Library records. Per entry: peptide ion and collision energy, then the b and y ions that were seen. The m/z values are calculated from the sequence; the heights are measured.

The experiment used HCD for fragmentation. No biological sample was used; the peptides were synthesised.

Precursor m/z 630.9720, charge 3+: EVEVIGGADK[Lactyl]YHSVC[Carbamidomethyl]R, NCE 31
175.119 ... 54 = y1
229.118 ... 100 = b2
358.161 ... 55 = b3
457.229 ... 24 = b4
568.761 ... 1 = y8^2
627.335 ... 2 = b6
632.791 ... 10 = y10^2
658.309 ... 3 = y5
661.301 ... 26 = y11^2
685.833 ... 2 = b12^2
729.349 ... 1 = b13^2
755.393 ... 1 = b8
858.898 ... 2 = b15^2
870.420 ... 1 = b9
881.433 ... 1 = y15^2
1136.515 ... 1 = y8
1264.574 ... 4 = y10
1321.595 ... 3 = y11

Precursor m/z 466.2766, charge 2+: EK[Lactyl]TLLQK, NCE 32
147.113 ... 74 = y1
275.171 ... 37 = y2
301.697 ... 1 = y5^2
330.166 ... 11 = b2
388.255 ... 52 = y3
393.224 ... 1 = b6^2
401.755 ... 3 = y6^2
431.214 ... 8 = b3
501.340 ... 24 = y4
544.298 ... 4 = b4
602.387 ... 100 = y5
657.382 ... 1 = b5
785.440 ... 2 = b6
802.503 ... 9 = y6

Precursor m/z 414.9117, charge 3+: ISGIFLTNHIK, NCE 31
147.113 ... 64 = y1
199.132 ... 5 = y3^2
201.123 ... 30 = b2
258.145 ... 76 = b3
260.197 ... 16 = y2
306.677 ... 7 = y5^2
363.219 ... 12 = y6^2
371.229 ... 7 = b4
397.256 ... 24 = y3
436.753 ... 49 = y7^2
493.295 ... 6 = y8^2
511.299 ... 23 = y4
518.297 ... 8 = b5
521.806 ... 15 = y9^2
565.322 ... 23 = y10^2
612.346 ... 88 = y5
725.430 ... 57 = y6
872.499 ... 100 = y7
983.531 ... 2 = b9
985.583 ... 3 = y8
1042.604 ... 2 = y9

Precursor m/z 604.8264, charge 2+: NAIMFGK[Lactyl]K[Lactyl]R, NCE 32
175.119 ... 19 = y1
186.087 ... 70 = b2
299.171 ... 70 = b3
375.235 ... 6 = y2
390.224 ... 10 = y5^2
417.713 ... 1 = b7^2
430.212 ... 3 = b4
455.744 ... 3 = y6^2
512.286 ... 2 = y7^2
517.771 ... 1 = b8^2
575.351 ... 3 = y3
632.373 ... 45 = y4
779.441 ... 63 = y5
910.482 ... 100 = y6
1023.566 ... 22 = y7
1034.534 ... 1 = b8
1094.603 ... 2 = y8

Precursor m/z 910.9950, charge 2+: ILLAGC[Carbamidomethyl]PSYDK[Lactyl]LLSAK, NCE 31
147.113 ... 16 = y1
218.150 ... 10 = y2
227.175 ... 100 = b2
305.182 ... 21 = y3
340.259 ... 18 = b3
411.297 ... 3 = b4
418.266 ... 7 = y4
468.318 ... 4 = b5
531.350 ... 6 = y5
597.324 ... 5 = y10^2
628.349 ... 2 = b6
705.850 ... 3 = y12^2
731.466 ... 7 = y6
802.424 ... 1 = b14^2
837.942 ... 1 = b15^2
846.493 ... 16 = y7
975.497 ... 1 = b9
1009.556 ... 13 = y8
1096.589 ... 10 = y9
1193.641 ... 74 = y10

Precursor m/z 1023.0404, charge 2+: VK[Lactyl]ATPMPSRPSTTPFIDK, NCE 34
147.113 ... 21 = y1
262.140 ... 42 = y2
300.192 ... 100 = b2
371.229 ... 62 = b3
375.224 ... 23 = y3
472.277 ... 27 = b4
619.345 ... 41 = y5
787.406 ... 19 = y14^2
1005.525 ... 8 = y9
1345.711 ... 31 = y12
1426.736 ... 22 = b13
1573.804 ... 59 = y14
1674.852 ... 9 = y15
1745.889 ... 22 = y16

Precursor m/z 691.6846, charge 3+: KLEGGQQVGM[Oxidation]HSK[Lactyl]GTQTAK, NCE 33
851.912 ... 63 = y16^2
892.473 ... 100 = y8
916.434 ... 74 = y17^2

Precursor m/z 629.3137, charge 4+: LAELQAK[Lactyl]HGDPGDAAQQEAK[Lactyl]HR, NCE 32
156.593 ... 1 = y2^2
175.119 ... 22 = y1
185.128 ... 100 = b2
256.651 ... 1 = y3^2
292.169 ... 3 = y4^2
312.178 ... 24 = y2
314.171 ... 36 = b3
356.690 ... 1 = y5^2
379.196 ... 1 = b10^3
420.720 ... 7 = y6^2
427.255 ... 5 = b4
430.554 ... 1 = b12^3
460.560 ... 15 = y12^3
484.749 ... 15 = y7^2
492.576 ... 1 = b14^3
512.294 ... 18 = y3
520.268 ... 13 = y8^2
555.314 ... 2 = b5
555.786 ... 16 = y9^2
563.596 ... 11 = y15^3
568.291 ... 3 = b10^2
583.331 ... 25 = y4
613.300 ... 9 = y10^2
626.351 ... 1 = b6
641.810 ... 1 = y11^2
653.980 ... 13 = y17^3
690.337 ... 62 = y12^2
696.667 ... 12 = y18^3
702.841 ... 7 = b13^2
712.374 ... 35 = y5
734.361 ... 21 = y19^3
735.026 ... 27 = b20^3
738.360 ... 3 = b14^2
747.850 ... 1 = y13^2
776.361 ... 13 = y14^2
777.375 ... 44 = y20^3
801.055 ... 26 = y21^3
826.467 ... 1 = b7
840.432 ... 53 = y6
844.890 ... 43 = y15^2
944.948 ... 7 = y16^2
963.526 ... 1 = b8
966.458 ... 1 = b18^2
968.491 ... 21 = y7
980.467 ... 15 = y17^2
1039.528 ... 10 = y8
1044.496 ... 1 = y18^2
1101.038 ... 2 = y19^2
1102.035 ... 1 = b20^2
1110.565 ... 3 = y9
1135.574 ... 4 = b10
1165.560 ... 1 = y20^2
1225.592 ... 2 = y10
1232.627 ... 1 = b11
1282.613 ... 1 = y11
1379.666 ... 7 = y12
1551.715 ... 1 = y14

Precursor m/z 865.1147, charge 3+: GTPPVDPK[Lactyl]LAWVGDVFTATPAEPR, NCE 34
159.076 ... 8 = b2
175.119 ... 99 = y1
256.129 ... 12 = b3
272.172 ... 74 = y2
285.156 ... 14 = y5^2
371.198 ... 21 = y7^2
569.304 ... 100 = y5
670.352 ... 53 = y6
741.389 ... 43 = y7
842.437 ... 61 = y8
865.449 ... 38 = y16^2
989.505 ... 65 = y9
1048.567 ... 23 = b10
1088.573 ... 12 = y10
1234.647 ... 14 = b11
1260.622 ... 29 = y12

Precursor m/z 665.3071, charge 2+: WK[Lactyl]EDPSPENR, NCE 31
175.119 ... 15 = y1
289.162 ... 7 = y2
350.175 ... 1 = y6^2
387.203 ... 22 = b2
418.204 ... 1 = y3
515.257 ... 13 = y4
516.245 ... 12 = b3
521.230 ... 1 = b8^2
572.267 ... 3 = y9^2
602.289 ... 7 = y5
631.272 ... 6 = b4
699.342 ... 100 = y6
728.325 ... 1 = b5
814.369 ... 19 = y7
815.357 ... 8 = b6
943.412 ... 37 = y8
1041.452 ... 1 = b8
1143.528 ... 8 = y9

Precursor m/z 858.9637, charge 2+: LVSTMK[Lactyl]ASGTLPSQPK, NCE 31
147.113 ... 45 = y1
213.160 ... 39 = b2
244.166 ... 100 = y2
300.192 ... 5 = b3
459.256 ... 61 = y4
532.280 ... 3 = b5
556.309 ... 74 = y5
593.327 ... 4 = y11^2
669.393 ... 7 = y6
732.396 ... 5 = b6
770.441 ... 3 = y7
803.433 ... 3 = b7
827.462 ... 33 = y8
914.494 ... 48 = y9
947.487 ... 8 = b9
985.531 ... 85 = y10
1048.534 ... 5 = b10
1185.647 ... 27 = y11
1316.688 ... 1 = y12
1504.768 ... 6 = y14

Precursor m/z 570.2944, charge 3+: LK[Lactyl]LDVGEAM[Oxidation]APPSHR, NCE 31
175.119 ... 100 = y1
214.149 ... 2 = b3^2
248.635 ... 1 = y4^2
297.161 ... 44 = y5^2
314.207 ... 26 = b2
321.197 ... 2 = b5^2
399.210 ... 10 = y3
427.292 ... 2 = b3
441.716 ... 2 = y8^2
449.748 ... 7 = b8^2
496.263 ... 20 = y4
523.265 ... 2 = b9^2
534.748 ... 1 = y10^2
542.318 ... 19 = b4
558.784 ... 1 = b10^2
584.282 ... 3 = y11^2
593.315 ... 58 = y5
641.796 ... 4 = y12^2
664.353 ... 19 = y6
698.338 ... 1 = y13^2
698.408 ... 3 = b6
699.353 ... 16 = b13^2
798.396 ... 3 = y14^2
811.388 ... 8 = y7
827.451 ... 9 = b7
882.425 ... 5 = y8
898.488 ... 10 = b8
1068.489 ... 2 = y10
1310.666 ... 1 = b12